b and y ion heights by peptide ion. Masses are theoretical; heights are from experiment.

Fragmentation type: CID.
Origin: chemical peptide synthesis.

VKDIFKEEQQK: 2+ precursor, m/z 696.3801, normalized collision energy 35
228.171/0.100 "b2"
275.171/0.040 "y2"
331.161/0.030 "y5++"
343.198/0.210 "b3"
395.209/0.010 "y6++"
403.230/0.080 "y3"
456.282/0.150 "b4"
468.743/0.080 "y7++"
525.285/0.040 "y8++"
532.273/0.360 "y4"
559.298/0.070 "b9++"
582.798/0.430 "y9++"
603.350/0.260 "b5"
623.327/0.110 "b10++"
646.846/0.480 "y10++"
661.315/0.530 "y5"
731.445/0.200 "b6"
789.410/0.530 "y6"
860.488/0.160 "b7"
936.479/1.000 "y7"
989.530/0.290 "b8"
1049.563/0.380 "y8"
1117.589/0.350 "b9"
1164.589/0.710 "y9"
1245.647/0.180 "b10"

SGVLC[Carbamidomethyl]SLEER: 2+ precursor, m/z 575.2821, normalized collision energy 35
175.119/0.030 "y1"
244.129/0.320 "b3"
304.162/0.130 "y2"
357.213/0.190 "b4"
397.179/0.020 "y6++"
433.204/0.220 "y3"
453.721/0.400 "y7++"
503.255/0.160 "y8++"
517.244/0.220 "b5"
531.766/0.040 "y9++"
546.288/0.130 "y4"
604.276/0.040 "b6"
633.320/0.590 "y5"
717.360/0.080 "b7"
793.351/1.000 "y6"
846.403/0.080 "b8"
906.435/0.600 "y7"
975.445/0.050 "b9"
1005.503/0.010 "y8"

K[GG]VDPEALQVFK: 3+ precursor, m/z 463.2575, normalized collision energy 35
147.113/0.083 "y1"
197.128/0.021 "y3++"
229.124/0.031 "b3++"
261.158/0.135 "y4++"
277.650/0.042 "b4++"
294.181/0.375 "y2"
317.700/0.250 "y5++"
342.214/1.000 "b2"
353.218/0.437 "y6++"
377.690/0.854 "b6++"
393.250/0.333 "y3"
434.232/0.709 "b7++"
457.241/0.260 "b3"
498.261/0.292 "b8++"
521.308/0.614 "y4"
523.779/0.073 "y9++"
547.796/0.812 "b9++"
554.293/0.083 "b4"
573.314/0.042 "y10++"
621.330/0.625 "b10++"
634.392/0.542 "y5"
683.336/0.344 "b5"
705.429/0.469 "y6"
754.373/0.365 "b6"
867.457/0.021 "b7"

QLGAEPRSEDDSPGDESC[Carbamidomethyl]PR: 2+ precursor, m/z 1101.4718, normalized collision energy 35
519.234/0.082 "y4"
648.277/0.449 "y5"
752.405/0.020 "b7"
820.325/0.051 "y7"
852.350/0.571 "y15++"
917.378/0.071 "y8"
952.390/0.020 "y17++"
968.480/0.031 "b9"
980.901/0.071 "y18++"
1004.410/1.000 "y9"
1037.443/0.031 "y19++"
1083.506/0.510 "b10"
1119.437/0.326 "y10"
1198.533/0.357 "b11"
1234.464/0.041 "y11"
1285.566/0.020 "b12"
1450.539/0.031 "y13"
1554.667/0.112 "b15"
1683.709/0.020 "b16"
1703.693/0.010 "y15"

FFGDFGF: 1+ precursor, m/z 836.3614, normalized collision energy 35
295.144/0.130 "b2"
352.166/0.080 "b3"
370.176/0.090 "y3"
467.193/0.470 "b4"
485.203/0.030 "y4"
542.225/0.190 "y5"
614.261/1.000 "b5"
671.282/0.680 "b6"
689.293/0.070 "y6"

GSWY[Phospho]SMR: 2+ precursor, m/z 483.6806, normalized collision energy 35
145.061/0.010 "b2"
175.119/0.040 "y1"
306.159/0.040 "y2"
331.140/0.020 "b3"
393.191/0.130 "y3"
411.654/1.000 "y5++"
455.170/0.340 "y6++"
574.170/0.070 "b4"
636.221/0.370 "y4"
661.202/0.010 "b5"
792.242/0.020 "b6"
822.300/0.120 "y5"